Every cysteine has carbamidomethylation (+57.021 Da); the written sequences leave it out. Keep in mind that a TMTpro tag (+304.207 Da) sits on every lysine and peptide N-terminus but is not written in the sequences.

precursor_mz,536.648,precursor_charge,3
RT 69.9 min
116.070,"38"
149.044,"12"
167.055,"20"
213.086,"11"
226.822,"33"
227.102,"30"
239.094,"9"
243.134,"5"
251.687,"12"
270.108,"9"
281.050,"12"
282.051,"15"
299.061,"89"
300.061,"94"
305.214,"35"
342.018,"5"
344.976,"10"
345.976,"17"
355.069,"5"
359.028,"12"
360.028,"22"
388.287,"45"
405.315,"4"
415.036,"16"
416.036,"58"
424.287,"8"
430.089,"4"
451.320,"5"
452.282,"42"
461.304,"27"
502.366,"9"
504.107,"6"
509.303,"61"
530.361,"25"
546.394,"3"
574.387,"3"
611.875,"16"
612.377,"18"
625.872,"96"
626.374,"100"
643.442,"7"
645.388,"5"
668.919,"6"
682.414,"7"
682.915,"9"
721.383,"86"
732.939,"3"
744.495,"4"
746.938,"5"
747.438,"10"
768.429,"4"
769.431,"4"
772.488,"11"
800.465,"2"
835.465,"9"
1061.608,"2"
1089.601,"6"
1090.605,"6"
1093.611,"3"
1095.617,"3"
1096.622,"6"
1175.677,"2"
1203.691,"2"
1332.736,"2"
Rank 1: FGPDPKLEP
Match confidence: very strong, 99%
Molecular formula: C63[13C]14H120N12[15N]4O20; Theoretical neutral mass: 1606.9216 Da; Intensity explained: 44%; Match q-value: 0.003; Precursor neutral mass: 1606.922 Da; Stretches of unproven order: P3-D4, P5-K6
Annotated peaks: 116.070 -> y(1) | 452.282 -> b(1) | 509.303 -> b(2) | 721.383 -> b(4) | 625.872 -> b(6)^2 | 682.414 -> b(7)^2 | 746.938 -> b(8)^2 | 227.102 -> y(2)-H2O | 772.488 -> y(4)-H2O | 424.287 -> a(1) | 270.108 -> int. GPD | 643.442 -> int. PKL | 645.388 -> int. DPK | 305.214 -> intact tag | 626.374 -> b(6)^2 isotope | 682.915 -> b(7)^2 isotope

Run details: Cleaved with trypsin. Instrument of acquisition: Orbitrap Fusion Lumos.